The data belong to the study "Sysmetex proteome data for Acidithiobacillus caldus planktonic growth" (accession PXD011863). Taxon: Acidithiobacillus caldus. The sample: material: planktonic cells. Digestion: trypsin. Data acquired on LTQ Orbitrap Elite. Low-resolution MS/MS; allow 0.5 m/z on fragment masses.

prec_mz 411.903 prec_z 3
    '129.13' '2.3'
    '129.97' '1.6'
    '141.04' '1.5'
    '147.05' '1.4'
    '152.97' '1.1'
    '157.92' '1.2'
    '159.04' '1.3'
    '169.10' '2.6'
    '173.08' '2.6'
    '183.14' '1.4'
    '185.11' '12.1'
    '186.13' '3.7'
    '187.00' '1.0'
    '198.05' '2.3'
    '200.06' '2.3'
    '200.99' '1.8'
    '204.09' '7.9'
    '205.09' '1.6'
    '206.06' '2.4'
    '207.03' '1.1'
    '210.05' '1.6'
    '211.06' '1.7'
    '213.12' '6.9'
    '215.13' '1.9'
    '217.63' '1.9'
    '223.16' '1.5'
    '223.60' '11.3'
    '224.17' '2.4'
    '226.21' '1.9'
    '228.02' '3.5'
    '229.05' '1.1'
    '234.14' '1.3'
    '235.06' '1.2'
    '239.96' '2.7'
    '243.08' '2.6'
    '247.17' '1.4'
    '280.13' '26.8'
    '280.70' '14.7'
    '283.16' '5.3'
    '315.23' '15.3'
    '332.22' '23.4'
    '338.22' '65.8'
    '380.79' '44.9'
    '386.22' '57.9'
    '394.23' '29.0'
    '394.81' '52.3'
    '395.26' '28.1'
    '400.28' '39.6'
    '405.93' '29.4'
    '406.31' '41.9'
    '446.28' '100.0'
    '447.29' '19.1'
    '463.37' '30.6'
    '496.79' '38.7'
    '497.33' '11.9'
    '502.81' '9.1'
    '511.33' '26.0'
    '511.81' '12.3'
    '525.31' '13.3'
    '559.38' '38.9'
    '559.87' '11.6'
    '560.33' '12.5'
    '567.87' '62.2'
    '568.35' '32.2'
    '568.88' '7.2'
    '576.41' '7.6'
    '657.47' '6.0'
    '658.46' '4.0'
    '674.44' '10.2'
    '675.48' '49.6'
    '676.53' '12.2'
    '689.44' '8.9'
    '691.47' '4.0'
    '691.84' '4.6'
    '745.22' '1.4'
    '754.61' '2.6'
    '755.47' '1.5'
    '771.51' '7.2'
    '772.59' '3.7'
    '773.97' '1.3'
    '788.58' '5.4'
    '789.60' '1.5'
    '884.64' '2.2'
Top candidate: VLHIPDLNQGK (very high)
Modified residues: none | Molecular formula: C55H92N16O16 | Cleavages seen: 8 of 10 | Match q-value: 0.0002 | Protein: DUF302 domain-containing protein (BAE27_10550, A0A1E7YSG5) | Position in protein: 55-65 | Observed mass: 1232.687 Da | Residues the ladder does not order: H3-I4, G10-K11
Explained peaks: {"y1-H2O+": 129.13, "y2+": 204.09, "b2+": 213.12, "y5++": 280.13, "y3-NH3+": 315.23, "y3+": 332.22, "y7++": 386.22, "b7++": 394.81, "prec-H2O+++": 406.31, "y4+": 446.28, "y4+ isotope": 447.29, "b4+": 463.37, "y9++": 511.33, "y5+": 559.38, "y10++": 567.87, "y6+": 674.44, "b6+": 675.48, "b6+ isotope": 676.53, "y7+": 771.51, "y7+ isotope": 772.59, "b7+": 788.58, "b7+ isotope": 789.60}